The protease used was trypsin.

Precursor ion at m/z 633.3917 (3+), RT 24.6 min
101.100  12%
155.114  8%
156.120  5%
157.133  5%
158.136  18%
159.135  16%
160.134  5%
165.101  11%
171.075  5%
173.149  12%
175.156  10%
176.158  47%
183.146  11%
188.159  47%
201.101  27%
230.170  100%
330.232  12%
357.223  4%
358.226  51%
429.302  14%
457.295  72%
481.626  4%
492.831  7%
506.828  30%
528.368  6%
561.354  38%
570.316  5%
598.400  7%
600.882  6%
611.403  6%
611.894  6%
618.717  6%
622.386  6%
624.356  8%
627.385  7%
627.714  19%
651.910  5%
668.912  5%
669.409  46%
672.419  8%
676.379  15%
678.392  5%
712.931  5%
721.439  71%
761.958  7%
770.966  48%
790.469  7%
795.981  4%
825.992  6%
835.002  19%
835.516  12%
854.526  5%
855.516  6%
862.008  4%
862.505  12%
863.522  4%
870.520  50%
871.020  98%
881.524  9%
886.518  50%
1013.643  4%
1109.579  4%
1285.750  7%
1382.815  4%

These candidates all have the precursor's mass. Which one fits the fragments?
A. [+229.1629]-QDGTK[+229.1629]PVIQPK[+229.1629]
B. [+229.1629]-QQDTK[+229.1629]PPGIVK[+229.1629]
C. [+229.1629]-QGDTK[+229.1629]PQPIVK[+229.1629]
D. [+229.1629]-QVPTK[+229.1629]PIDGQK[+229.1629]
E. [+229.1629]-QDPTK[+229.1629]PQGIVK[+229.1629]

[+229.1629]-QVPTK[+229.1629]PIDGQK[+229.1629], choice D.

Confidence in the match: 99%
Assigned peaks: 561.35 = y3+ | 676.38 = y4+ | 886.52 = y6+ | 622.39 = y7++ | 721.44 = y9++ | 770.97 = y10++ | 358.23 = b1+ | 457.30 = b2+ | 506.83 = b5++ | 611.89 = b7++ | 669.41 = b8++ | 761.96 = b10++ | 712.93 = y9-NH3++ | 330.23 = a1+ | 429.30 = a2+ | 627.39 = p-H2O+++ | 627.71 = p-NH3+++ | 881.52 = int PTK[+229.1629]PID | 230.17 = tag ion